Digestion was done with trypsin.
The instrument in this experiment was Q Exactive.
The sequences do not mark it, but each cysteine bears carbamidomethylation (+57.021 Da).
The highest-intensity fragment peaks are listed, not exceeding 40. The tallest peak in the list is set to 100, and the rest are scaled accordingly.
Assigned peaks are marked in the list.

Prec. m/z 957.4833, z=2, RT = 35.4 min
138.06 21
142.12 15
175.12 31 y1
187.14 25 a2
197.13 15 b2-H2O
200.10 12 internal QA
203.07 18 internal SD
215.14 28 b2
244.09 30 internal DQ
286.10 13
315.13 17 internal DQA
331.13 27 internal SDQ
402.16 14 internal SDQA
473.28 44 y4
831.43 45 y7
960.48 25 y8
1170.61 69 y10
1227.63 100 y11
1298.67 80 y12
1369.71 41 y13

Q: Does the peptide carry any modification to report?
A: No, nothing to report.

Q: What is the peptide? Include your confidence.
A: LTSDQAAGPLETQEGLQR, 99%